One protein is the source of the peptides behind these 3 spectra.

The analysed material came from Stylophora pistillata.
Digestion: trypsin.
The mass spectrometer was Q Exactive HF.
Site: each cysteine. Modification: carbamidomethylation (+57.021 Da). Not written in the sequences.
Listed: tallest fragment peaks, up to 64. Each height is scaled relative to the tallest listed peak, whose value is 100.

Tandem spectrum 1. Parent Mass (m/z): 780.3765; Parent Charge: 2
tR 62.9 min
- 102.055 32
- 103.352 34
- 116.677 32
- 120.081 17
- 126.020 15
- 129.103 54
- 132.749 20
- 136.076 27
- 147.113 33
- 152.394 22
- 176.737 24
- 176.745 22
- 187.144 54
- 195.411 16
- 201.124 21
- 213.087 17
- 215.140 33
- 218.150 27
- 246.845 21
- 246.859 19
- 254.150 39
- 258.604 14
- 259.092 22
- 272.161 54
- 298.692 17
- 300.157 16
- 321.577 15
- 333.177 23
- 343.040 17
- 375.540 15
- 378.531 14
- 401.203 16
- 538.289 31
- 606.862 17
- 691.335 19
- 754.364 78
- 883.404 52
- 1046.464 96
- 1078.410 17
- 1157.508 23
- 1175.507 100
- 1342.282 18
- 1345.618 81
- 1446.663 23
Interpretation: ITGLEYESEYEVK
Confidence: confident
Peak identities: 147.11 (y1); 538.29 (y4); 754.36 (y6); 883.40 (y7); 1046.46 (y8); 1175.51 (y9); 1345.62 (y11); 1446.66 (y12); 215.14 (b2); 272.16 (b3); 129.10 (y1-18); 1157.51 (y9-18); 254.15 (b3-18); 187.14 (a2); 300.16 (int(GLE)); 401.20 (int(TGLE)); 102.06 (imm(E)); 136.08 (imm(Y))

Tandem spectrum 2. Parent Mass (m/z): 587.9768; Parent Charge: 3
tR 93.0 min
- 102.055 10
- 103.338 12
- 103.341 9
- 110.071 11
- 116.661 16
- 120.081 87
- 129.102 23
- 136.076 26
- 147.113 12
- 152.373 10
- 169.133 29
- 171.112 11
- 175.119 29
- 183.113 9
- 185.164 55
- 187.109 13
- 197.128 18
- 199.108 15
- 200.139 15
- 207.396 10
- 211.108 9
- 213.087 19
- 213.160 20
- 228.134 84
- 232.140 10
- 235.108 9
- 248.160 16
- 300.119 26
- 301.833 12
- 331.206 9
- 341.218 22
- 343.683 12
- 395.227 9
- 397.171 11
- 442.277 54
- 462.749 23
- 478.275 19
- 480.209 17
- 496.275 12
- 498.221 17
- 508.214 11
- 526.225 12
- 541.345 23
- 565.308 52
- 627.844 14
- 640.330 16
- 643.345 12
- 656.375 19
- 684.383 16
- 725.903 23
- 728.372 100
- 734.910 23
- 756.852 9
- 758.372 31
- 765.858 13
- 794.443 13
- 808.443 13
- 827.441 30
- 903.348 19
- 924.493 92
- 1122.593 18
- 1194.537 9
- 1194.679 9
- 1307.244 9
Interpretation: INIPDSPTPVYSFVGR
Confidence: confident
Peak identities: 175.12 (y1); 232.14 (y2); 331.21 (y3); 478.28 (y4); 565.31 (y5); 728.37 (y6); 827.44 (y7); 924.49 (y8); 462.75 (y8^2); 1122.59 (y10); 228.13 (b2); 341.22 (b3); 640.33 (b6); 211.11 (b2-17); 200.14 (a2); 169.13 (int(PV-28)); 171.11 (int(PT-28)); 197.13 (int(PV)); 199.11 (int(PT)); 213.09 (int(PD)); 235.11 (int(SF)); 300.12 (int(PDS)); 397.17 (int(PDSP)); 498.22 (int(PDSPT)); 120.08 (imm(F)); 136.08 (imm(Y))
Likely interfering peptide: HSVDSFDDVDFTFTK/3 at m/z 587.26, with 147.11 (y1); 248.16 (y2); 395.23 (y3); 496.28 (y4); 526.23 (b5); 643.35 (y5); 758.37 (y6); 903.35 (b8)

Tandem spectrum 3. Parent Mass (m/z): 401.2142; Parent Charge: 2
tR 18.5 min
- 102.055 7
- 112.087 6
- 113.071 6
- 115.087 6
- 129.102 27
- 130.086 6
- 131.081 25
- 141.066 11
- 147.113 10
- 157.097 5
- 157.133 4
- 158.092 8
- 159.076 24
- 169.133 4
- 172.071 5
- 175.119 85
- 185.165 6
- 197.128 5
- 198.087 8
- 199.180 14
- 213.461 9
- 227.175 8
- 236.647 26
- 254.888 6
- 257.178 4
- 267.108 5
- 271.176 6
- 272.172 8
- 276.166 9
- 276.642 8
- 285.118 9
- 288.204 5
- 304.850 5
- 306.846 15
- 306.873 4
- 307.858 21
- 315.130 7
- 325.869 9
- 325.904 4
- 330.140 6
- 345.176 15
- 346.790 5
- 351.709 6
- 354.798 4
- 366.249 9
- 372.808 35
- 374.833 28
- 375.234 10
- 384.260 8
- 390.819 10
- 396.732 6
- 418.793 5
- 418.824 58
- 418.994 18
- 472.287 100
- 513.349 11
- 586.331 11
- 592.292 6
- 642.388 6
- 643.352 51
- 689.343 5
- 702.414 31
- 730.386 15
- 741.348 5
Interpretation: ASGNPVTR
Confidence: confident
Peak identities: 175.12 (y1); 276.17 (y2); 375.23 (y3); 472.29 (y4); 236.65 (y4^2); 586.33 (y5); 643.35 (y6); 730.39 (y7); 159.08 (b2); 330.14 (b4); 158.09 (y1-17); 141.07 (b2-18); 198.09 (b3-18); 131.08 (a2); 169.13 (int(PV-28)); 172.07 (int(GN)); 197.13 (int(PV)); 112.09 (imm(R-17))

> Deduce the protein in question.
Neural cell adhesion molecule 1 (Ncam1, A0A2B4S6H3).

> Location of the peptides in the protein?
ASGNPVTR (234-241), INIPDSPTPVYSFVGR (433-448), ITGLEYESEYEVK (678-690).

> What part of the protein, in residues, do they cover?
The coverage comes to 37 of 793 residues, or 5%.